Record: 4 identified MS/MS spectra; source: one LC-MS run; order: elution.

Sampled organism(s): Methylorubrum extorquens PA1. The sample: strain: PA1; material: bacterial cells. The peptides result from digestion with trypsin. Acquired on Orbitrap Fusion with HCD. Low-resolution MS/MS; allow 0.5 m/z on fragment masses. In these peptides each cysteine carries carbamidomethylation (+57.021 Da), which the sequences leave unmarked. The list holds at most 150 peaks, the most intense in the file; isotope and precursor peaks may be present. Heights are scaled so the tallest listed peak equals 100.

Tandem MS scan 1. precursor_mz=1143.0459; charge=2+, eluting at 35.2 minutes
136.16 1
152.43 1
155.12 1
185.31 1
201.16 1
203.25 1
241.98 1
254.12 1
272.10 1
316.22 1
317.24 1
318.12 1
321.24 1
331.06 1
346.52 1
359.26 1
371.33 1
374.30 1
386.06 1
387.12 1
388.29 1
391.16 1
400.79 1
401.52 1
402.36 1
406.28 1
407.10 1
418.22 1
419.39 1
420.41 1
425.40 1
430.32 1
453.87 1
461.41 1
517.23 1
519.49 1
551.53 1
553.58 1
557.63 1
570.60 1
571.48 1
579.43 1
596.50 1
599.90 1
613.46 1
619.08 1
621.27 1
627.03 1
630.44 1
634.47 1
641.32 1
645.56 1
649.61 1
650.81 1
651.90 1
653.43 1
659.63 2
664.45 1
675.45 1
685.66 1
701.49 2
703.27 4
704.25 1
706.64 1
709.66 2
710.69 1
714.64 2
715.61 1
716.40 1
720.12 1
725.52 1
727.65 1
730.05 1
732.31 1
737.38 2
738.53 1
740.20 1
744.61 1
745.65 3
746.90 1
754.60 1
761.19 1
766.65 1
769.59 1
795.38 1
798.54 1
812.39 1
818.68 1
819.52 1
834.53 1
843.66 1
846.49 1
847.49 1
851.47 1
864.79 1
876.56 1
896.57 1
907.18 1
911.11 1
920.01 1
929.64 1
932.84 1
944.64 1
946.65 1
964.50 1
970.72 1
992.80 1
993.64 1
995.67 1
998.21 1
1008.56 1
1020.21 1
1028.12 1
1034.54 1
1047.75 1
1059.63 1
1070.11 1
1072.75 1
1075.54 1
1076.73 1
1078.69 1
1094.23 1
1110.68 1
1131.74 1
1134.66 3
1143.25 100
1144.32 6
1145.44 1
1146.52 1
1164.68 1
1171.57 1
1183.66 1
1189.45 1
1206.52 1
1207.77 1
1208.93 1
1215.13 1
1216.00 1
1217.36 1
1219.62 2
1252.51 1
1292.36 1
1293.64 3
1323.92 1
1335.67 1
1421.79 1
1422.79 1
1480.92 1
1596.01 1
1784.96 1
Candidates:
  VMQAAEAYKSQATSEATGQASR (confidence 99%)
Modified residues: none; Calculated mass: 2284.0754 Da; Precursor mass error: +0.8 ppm; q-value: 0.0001
Ion assignments: 461.41 = y4, 819.52 = y8, 1078.69 = y11, 1206.52 = y12, 1293.64 = y13, 1421.79 = y14, 1784.96 = y17, 359.26 = b3, 430.32 = b4, 630.44 = b6, 701.49 = b7, 992.80 = b9, 1207.77 = b11, 1596.01 = b15, 316.22 = y3-17, 613.46 = b6-17, 846.49 = b8-18, 203.25 = a2, 402.36 = a4, 136.16 = immonium Y, 1208.93 = b11+i, 1422.79 = y14+i

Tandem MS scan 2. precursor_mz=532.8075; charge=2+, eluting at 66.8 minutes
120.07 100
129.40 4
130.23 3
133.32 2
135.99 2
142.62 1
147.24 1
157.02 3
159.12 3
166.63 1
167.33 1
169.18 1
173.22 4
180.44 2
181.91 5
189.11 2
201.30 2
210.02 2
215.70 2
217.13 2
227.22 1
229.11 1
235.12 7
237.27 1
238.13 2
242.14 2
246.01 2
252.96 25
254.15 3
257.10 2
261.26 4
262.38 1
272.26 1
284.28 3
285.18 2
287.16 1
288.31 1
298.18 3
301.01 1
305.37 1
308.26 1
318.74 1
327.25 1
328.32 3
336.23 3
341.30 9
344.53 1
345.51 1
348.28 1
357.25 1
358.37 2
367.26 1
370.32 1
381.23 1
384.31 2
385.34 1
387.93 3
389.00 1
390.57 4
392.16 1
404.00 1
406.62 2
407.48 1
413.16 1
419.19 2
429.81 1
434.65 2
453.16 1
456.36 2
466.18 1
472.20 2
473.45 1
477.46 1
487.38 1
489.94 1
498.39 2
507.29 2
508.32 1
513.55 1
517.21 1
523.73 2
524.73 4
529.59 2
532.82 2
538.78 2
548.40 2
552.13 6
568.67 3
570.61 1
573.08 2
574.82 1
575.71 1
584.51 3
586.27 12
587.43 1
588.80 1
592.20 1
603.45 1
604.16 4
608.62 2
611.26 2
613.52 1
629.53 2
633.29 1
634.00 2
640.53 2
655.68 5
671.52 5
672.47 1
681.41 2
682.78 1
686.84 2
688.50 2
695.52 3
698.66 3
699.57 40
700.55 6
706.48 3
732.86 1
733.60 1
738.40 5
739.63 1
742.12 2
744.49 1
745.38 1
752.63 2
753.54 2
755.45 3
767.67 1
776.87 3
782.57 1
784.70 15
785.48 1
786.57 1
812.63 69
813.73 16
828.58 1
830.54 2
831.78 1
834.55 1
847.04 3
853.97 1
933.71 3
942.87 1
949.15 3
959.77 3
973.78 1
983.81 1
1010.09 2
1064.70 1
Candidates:
  RQLSTLLFS (confidence 90%)
Modified residues: none; Calculated mass: 1063.6026 Da; Precursor mass error: -2.0 ppm; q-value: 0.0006
Ion assignments: 252.96 = y2, 586.27 = b5, 699.57 = b6, 812.63 = b7, 959.77 = b8, 235.12 = y2-18, 341.30 = b6-18^2, 257.10 = a2, 784.70 = a7, 120.07 = immonium F, 587.43 = b5+i, 700.55 = b6+i, 813.73 = b7+i

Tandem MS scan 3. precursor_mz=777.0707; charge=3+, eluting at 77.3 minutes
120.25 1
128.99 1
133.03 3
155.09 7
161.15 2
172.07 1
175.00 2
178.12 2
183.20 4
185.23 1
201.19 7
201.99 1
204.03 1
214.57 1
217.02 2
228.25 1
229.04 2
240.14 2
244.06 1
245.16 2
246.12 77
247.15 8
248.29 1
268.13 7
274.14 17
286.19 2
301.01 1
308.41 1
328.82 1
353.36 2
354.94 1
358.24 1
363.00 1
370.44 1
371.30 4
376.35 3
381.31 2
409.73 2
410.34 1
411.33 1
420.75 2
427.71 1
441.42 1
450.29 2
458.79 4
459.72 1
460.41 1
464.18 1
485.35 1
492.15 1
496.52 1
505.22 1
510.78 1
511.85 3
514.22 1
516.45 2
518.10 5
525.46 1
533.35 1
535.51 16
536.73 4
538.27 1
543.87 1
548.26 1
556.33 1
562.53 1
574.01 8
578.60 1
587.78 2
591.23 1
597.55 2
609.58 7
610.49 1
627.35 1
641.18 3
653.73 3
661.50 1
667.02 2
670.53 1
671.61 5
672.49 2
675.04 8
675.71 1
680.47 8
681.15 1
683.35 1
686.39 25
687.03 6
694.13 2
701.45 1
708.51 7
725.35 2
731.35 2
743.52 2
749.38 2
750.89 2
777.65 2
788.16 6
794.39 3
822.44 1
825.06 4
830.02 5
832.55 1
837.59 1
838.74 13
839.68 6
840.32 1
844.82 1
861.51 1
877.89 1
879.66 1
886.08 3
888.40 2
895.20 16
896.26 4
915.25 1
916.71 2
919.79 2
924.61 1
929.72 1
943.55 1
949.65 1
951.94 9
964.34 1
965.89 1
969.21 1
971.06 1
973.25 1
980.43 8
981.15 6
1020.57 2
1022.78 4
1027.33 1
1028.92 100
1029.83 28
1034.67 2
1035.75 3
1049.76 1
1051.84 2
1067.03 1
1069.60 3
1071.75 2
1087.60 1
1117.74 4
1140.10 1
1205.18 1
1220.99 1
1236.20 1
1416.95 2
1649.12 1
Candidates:
  CIPGLLTLRPADANEVAEAYR (confidence 99%)
Modified residues: only the fixed ones; Calculated mass: 2328.1896 Da; Precursor mass error: +0.3 ppm; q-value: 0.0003; Protein's organism: Methylorubrum extorquens
Ion assignments: 609.58 = y5, 708.51 = y6, 1022.78 = y9, 511.85 = y9^2, 653.73 = y12^2, 788.16 = y14^2, 838.74 = y15^2, 895.20 = y16^2, 951.94 = y17^2, 980.43 = y18^2, 1028.92 = y19^2, 686.39 = y19^3, 274.14 = b2, 371.30 = b3, 886.08 = y16-18^2, 680.47 = y19-18^3, 246.12 = a2, 610.49 = y5+i

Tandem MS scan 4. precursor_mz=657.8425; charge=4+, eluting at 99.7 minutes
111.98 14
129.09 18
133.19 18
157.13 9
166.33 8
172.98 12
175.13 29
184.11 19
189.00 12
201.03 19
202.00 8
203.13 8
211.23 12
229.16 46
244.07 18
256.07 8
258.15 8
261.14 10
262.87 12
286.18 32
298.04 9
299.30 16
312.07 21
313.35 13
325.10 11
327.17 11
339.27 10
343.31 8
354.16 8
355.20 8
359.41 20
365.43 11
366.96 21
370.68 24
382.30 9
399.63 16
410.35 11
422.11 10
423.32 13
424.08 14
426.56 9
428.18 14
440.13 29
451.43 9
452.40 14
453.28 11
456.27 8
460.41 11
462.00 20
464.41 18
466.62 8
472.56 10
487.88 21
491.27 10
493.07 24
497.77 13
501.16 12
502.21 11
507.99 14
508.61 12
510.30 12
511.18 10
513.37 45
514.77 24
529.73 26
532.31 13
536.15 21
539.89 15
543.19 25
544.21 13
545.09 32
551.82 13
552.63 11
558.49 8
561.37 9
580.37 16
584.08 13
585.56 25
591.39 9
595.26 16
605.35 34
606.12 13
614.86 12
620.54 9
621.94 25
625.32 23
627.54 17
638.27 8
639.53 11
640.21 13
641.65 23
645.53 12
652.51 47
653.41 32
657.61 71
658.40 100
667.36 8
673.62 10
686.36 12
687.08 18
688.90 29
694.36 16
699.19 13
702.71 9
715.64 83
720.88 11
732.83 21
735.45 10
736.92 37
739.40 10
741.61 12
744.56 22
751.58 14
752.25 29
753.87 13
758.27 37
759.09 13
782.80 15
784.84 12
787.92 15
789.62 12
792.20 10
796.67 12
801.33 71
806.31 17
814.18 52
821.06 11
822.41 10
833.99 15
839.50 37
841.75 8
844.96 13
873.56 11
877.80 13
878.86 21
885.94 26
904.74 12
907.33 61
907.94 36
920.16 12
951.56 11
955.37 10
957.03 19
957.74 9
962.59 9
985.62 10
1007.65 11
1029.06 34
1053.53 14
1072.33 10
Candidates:
  LDGAESGSVGELIERLEGVAEKVDR (confidence 99%)
Modified residues: none; Calculated mass: 2627.3402 Da; Precursor mass error: +0.2 ppm; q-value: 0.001; Protein's organism: Methylorubrum extorquens
Ion assignments: 175.13 = y1, 605.35 = y16^3, 1072.33 = y20^2, 758.27 = y21^3, 839.50 = y24^3, 229.16 = b2, 286.18 = b3, 614.86 = b13^2, 258.15 = a3, 558.49 = b12^2 or y10^2, 814.18 = y14^2 or b16^2, 873.56 = y8 or b10, 907.33 = y16^2 or b18^2